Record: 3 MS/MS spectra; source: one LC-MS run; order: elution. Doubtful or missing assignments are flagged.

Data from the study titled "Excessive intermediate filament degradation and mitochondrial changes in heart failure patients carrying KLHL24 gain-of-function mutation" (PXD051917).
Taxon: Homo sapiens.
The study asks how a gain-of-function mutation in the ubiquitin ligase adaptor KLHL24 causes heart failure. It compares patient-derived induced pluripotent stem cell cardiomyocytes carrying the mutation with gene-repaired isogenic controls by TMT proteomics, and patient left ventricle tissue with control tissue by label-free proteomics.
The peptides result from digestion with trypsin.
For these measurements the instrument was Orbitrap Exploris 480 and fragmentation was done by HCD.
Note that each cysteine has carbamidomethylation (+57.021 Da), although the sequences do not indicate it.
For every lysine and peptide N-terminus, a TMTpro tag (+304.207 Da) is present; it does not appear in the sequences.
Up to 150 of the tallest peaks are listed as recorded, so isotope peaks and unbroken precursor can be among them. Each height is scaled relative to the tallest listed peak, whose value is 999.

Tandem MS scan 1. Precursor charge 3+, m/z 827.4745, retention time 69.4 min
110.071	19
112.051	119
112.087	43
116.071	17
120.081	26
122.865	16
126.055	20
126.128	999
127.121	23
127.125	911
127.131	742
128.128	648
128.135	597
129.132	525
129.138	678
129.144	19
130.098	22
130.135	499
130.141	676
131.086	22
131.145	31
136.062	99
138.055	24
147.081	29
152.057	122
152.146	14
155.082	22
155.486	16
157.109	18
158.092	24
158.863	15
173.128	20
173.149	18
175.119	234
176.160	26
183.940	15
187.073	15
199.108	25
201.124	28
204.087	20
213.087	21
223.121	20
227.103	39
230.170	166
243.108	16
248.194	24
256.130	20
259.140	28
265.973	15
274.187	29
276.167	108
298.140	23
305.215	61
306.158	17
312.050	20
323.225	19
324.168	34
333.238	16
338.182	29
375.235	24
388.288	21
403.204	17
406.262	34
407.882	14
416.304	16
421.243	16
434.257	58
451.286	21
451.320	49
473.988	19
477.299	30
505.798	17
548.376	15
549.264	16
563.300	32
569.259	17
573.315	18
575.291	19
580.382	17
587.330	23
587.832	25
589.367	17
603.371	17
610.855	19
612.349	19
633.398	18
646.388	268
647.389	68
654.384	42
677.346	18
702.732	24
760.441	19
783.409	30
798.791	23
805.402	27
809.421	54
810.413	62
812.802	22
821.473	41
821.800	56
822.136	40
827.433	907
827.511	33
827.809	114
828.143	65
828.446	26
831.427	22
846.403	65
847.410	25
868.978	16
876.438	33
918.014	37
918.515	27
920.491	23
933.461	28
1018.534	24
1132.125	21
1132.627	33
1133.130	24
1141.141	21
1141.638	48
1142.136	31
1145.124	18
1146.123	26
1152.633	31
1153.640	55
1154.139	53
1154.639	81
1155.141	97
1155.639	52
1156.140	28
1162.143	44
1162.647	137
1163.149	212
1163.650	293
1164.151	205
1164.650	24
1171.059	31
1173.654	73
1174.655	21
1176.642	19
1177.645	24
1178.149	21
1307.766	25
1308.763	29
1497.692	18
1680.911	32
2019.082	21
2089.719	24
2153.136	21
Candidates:
#1 TARPNITDNKDGTITVR (prob. 0.99)
Formula: C93[13C]14H184N28[15N]4O34
Explained intensity: 59%
Residues whose order the peaks leave open: P4-D8, N9-D11, T13-I14
Fragment ions: [(112.087, "imm. R-NH3"), (126.128, "reporter ion"), (127.121, "reporter ion"), (127.125, "reporter ion"), (127.131, "reporter ion"), (128.128, "reporter ion"), (128.135, "reporter ion"), (129.132, "reporter ion"), (129.138, "reporter ion"), (129.144, "reporter ion"), (130.135, "reporter ion"), (130.141, "reporter ion"), (131.145, "reporter ion"), (157.109, "y1-H2O"), (158.092, "y1-NH3"), (175.119, "y1"), (274.187, "y2"), (305.215, "tag ion"), (375.235, "y3"), (406.262, "b1"), (477.299, "b2"), (587.330, "b8 2+"), (587.832, "b8 2+ isotope"), (589.367, "y5"), (633.398, "b3"), (646.388, "y6"), (647.389, "y6 isotope"), (654.384, "y9 2+"), (821.473, "precursor-H2O 3+"), (821.800, "precursor-H2O 3+ isotope"), (822.136, "precursor-H2O 3+ 2nd isotope"), (918.014, "b11 2+"), (918.515, "b11 2+ isotope"), (1173.654, "b8"), (1174.655, "b8 isotope"), (1307.766, "y9"), (1308.763, "y9 isotope")]

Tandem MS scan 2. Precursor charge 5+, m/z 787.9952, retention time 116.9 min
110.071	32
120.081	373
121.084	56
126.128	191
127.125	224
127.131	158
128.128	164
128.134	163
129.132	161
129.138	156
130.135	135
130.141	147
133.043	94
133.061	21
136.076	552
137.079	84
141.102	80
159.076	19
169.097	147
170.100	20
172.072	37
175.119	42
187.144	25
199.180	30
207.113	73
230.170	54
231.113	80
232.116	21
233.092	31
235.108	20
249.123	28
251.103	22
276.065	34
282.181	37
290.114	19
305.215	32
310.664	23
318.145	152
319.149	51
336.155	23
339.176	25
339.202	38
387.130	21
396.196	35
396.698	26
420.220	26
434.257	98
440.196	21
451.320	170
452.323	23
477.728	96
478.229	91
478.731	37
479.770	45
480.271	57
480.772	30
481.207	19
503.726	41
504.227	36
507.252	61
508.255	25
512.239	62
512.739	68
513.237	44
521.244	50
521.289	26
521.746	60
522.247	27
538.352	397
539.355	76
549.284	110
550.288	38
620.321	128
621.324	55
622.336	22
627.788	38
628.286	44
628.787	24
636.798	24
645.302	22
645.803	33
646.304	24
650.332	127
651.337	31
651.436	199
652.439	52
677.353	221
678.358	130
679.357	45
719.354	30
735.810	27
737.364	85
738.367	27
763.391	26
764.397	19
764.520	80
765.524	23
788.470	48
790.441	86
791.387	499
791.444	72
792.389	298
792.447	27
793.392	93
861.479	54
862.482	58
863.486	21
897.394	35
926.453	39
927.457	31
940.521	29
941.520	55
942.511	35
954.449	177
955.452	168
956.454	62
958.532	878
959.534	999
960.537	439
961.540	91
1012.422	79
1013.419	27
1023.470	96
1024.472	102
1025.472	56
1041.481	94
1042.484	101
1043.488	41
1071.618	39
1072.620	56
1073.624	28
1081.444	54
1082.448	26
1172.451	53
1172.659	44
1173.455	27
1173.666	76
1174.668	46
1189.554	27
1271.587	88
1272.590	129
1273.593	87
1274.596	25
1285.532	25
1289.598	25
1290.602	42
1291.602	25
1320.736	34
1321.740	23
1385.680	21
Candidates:
#1 ESESCDCLQGFQLTHSLGGGTGSGMGTLLISK (prob. 0.90)
Formula: C153[13C]14H273N41[15N]4O57S3
Explained intensity: 29%
Residues whose order the peaks leave open: Q9-L28
Fragment ions: [(110.071, "imm. H"), (120.081, "imm. F"), (121.084, "imm. F isotope"), (126.128, "reporter ion"), (127.125, "reporter ion"), (127.131, "reporter ion"), (128.128, "reporter ion"), (128.134, "reporter ion"), (129.132, "reporter ion"), (129.138, "reporter ion"), (130.135, "reporter ion"), (130.141, "reporter ion"), (133.043, "imm. C(cam)"), (172.072, "int. GGG"), (305.215, "tag ion"), (434.257, "b1"), (451.320, "y1"), (452.323, "y1 isotope"), (521.289, "b2"), (538.352, "y2"), (539.355, "y2 isotope"), (622.336, "a3"), (650.332, "b3"), (651.337, "b3 isotope"), (651.436, "y3"), (652.439, "y3 isotope"), (719.354, "b4-H2O"), (737.364, "b4"), (738.367, "b4 isotope"), (764.520, "y4"), (765.524, "y4 isotope"), (897.394, "b5"), (1012.422, "b6"), (1013.419, "b6 isotope"), (1172.451, "b7"), (1173.455, "b7 isotope"), (1285.532, "b8")]
Probable second peptide in the scan: EDAGNYSFTIPALGLSTSGR (3+), giving y1 175.119, y4 420.220, y5 507.252, b2 549.284, b3 620.321, y7 677.353, y8 790.441, b5 791.387, y9 861.479, b6 954.449, y10 958.532, b7 1041.481, y11 1071.618, y12 1172.659, b9 1289.598

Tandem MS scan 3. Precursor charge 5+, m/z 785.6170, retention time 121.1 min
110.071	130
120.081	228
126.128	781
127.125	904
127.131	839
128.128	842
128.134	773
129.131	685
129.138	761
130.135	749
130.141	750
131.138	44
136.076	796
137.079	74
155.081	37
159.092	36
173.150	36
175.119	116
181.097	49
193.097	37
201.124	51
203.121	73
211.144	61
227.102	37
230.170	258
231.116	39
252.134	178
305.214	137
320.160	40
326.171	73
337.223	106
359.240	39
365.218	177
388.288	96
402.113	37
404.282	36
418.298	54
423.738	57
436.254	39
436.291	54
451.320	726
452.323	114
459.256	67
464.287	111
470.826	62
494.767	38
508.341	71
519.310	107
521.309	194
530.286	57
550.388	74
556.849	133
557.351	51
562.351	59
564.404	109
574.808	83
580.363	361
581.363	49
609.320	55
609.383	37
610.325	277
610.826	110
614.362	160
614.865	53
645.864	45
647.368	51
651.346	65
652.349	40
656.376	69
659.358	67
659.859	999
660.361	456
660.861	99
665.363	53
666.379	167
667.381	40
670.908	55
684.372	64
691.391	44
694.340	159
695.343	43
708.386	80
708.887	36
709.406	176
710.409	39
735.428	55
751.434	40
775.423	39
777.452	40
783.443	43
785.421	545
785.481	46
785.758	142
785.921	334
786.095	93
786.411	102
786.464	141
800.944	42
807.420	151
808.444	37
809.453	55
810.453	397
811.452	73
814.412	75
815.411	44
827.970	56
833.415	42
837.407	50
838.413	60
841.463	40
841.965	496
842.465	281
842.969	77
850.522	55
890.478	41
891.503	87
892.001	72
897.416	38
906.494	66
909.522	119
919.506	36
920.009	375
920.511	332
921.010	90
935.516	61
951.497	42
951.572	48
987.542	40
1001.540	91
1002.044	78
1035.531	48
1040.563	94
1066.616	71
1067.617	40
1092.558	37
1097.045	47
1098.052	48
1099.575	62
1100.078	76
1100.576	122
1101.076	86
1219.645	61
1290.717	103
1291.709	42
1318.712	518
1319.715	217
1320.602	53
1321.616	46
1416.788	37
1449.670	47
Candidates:
#1 VDFPTAIGMVVERDDGSTLM(ox)EIDGDKGK (prob. 0.45)
#2 VDFPTAIGM(ox)VVERDDGSTLMEIDGDKGK (prob. 0.40)
Same sequence; the site is what is uncertain.
Fragment ions under the best match: [(120.081, "imm. F"), (126.128, "reporter ion"), (127.125, "reporter ion"), (127.131, "reporter ion"), (128.128, "reporter ion"), (128.134, "reporter ion"), (129.131, "reporter ion"), (129.138, "reporter ion"), (130.135, "reporter ion"), (130.141, "reporter ion"), (131.138, "reporter ion"), (305.214, "tag ion"), (404.282, "b1"), (451.320, "y1"), (452.323, "y1 isotope"), (470.826, "y3 2+"), (508.341, "y2"), (519.310, "b2"), (556.849, "y5 2+"), (557.351, "y5 2+ isotope"), (614.362, "y6 2+"), (614.865, "y6 2+ isotope"), (666.379, "b3"), (667.381, "b3 isotope"), (670.908, "y7 2+"), (735.428, "y8 2+"), (935.516, "b6"), (1098.052, "b18 2+"), (1416.788, "b11-H2O")]